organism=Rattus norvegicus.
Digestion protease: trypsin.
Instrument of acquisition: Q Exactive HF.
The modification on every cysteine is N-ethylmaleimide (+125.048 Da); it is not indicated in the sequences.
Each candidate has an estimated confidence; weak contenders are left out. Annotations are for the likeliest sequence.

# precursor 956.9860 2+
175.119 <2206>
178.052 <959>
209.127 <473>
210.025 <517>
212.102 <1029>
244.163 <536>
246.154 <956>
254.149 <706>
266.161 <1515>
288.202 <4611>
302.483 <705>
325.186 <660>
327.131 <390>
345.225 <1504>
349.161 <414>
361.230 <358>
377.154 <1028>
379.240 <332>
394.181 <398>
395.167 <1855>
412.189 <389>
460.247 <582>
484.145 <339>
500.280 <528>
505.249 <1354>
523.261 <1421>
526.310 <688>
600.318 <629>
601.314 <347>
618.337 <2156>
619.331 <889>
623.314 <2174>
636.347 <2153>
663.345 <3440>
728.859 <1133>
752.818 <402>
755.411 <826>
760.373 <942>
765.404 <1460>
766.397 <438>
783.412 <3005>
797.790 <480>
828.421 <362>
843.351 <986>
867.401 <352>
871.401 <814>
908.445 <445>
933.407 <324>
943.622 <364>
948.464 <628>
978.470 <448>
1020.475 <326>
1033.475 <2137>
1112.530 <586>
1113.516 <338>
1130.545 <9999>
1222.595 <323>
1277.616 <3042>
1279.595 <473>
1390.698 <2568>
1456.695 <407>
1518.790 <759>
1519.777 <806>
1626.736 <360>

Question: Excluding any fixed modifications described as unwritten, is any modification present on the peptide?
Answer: No.

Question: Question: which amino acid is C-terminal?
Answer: It is arginine (R).

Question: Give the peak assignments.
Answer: 175.119 = y1+; 266.161 = internal HK; 288.202 = y2+; 377.154 = b3-H2O+; 395.167 = b3+; 500.280 = y4+; 505.249 = b4-H2O+; 523.261 = b4+; 526.310 = internal HKLF; 618.337 = b5-H2O+; 636.347 = b5+; 663.345 = y5+; 765.404 = b6-H2O+; 783.412 = b6+; 828.421 = y14++; 948.464 = prec-NH3++; 1112.530 = y10-H2O+; 1113.516 = y10-NH3+; 1130.545 = y10+; 1277.616 = y11+; 1390.698 = y12+; 1518.790 = y13+

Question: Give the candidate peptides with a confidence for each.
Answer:
1) EQHKLFPPSADYPDLR, near certain, 99%

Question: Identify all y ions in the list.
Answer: y1, y2, y4, y5, y10, y11, y12, y13 and y14.

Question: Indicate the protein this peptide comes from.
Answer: Creatine kinase S-type, mitochondrial (Ckmt2, P09605), residues 43 to 58 (other genes whose proteins hold it: 1).